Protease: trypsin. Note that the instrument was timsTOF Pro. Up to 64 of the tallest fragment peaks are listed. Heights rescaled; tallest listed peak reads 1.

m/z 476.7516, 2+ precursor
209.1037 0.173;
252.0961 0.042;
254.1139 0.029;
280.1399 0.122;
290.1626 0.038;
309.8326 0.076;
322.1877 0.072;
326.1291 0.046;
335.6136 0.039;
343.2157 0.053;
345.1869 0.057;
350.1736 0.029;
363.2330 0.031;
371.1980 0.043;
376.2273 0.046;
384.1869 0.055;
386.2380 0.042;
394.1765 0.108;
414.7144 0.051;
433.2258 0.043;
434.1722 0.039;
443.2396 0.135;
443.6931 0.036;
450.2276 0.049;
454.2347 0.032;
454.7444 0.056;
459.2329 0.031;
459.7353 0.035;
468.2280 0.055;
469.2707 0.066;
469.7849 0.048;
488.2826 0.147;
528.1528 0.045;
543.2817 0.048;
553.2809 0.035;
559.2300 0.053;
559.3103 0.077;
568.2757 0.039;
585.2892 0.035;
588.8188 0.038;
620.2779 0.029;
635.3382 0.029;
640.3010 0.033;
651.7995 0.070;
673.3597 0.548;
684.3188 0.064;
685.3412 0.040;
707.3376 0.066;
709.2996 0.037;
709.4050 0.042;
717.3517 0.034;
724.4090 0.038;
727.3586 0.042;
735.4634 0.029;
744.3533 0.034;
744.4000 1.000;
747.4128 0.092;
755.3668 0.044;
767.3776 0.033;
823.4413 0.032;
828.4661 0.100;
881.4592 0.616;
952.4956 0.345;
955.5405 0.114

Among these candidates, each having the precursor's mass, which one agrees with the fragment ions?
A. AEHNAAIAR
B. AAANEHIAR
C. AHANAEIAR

AHANAEIAR, listed as C. Ion matches (b and y): 2 for A, 2 for B and 9 for C.

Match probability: 99%
Fragment matches:
209.1037: b(2)
280.1399: b(3)
394.1765: b(4)
488.2826: y(4)
559.3103: y(5)
673.3597: y(6)
707.3376: b(7)
744.4000: y(7)
881.4592: y(8)
952.4956: p